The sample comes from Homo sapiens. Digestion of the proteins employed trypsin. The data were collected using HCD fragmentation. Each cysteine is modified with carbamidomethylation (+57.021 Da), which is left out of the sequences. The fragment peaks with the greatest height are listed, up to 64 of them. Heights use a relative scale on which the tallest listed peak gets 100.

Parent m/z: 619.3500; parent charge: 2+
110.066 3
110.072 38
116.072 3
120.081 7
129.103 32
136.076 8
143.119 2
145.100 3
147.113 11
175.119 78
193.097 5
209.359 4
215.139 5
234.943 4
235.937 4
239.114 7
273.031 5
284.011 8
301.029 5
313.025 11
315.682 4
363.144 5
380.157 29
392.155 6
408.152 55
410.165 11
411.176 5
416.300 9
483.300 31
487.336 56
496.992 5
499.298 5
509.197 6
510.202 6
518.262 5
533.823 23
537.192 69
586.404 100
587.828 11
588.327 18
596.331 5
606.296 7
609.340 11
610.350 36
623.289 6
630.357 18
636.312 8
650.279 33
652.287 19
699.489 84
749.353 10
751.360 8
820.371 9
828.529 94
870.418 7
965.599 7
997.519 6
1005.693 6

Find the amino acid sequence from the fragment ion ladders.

Precursor at m/z 619.3500 and 2+, hence neutral mass 1236.685 Da.

The y-ion series, read from the C-terminus, with a start of 19.018 (water plus a proton):
y1 175.119: +156.101 = R
y3 416.300: +241.181 = maybe K + L/I; order not shown
y4 487.336: +71.036 = A
y5 586.404: +99.068 = V
y6 699.489: +113.085 = L/I
y7 828.529: +129.040 = E
y8 965.599: +137.070 = H
From the last y ion to the whole peptide (MH+): 272.09 = unidentified residues

b fragments, read from the N-terminus, starting with one proton (1.007):
b? 410.165: +409.158 = unidentified residues
b? 652.287: +242.122 = maybe E + L/I, or K + N; order not shown
b? 751.360: +99.073 = V

Partial sequence: [272.09]HELVA[241.181]R. L stands for leucine or isoleucine, which have the same mass.

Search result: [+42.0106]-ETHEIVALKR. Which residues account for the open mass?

Gap 272.09 -> [+42.0106]-ET (272.101)
Gap 241.181 -> LK (241.179)
Total: 1236.683 Da calculated, 1236.685 Da from the precursor.

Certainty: firm, 99%
Explained peaks: 175.119 y1; 416.300 y3; 487.336 y4; 586.404 y5; 699.489 y6; 828.529 y7; 965.599 y8; 483.300 y8(2+); 533.823 y9(2+); 410.165 b3; 652.287 b5; 751.360 b6; 392.155 b3-H2O; 610.350 prec-H2O(2+); 239.114 int. TH; 110.072 Imm-H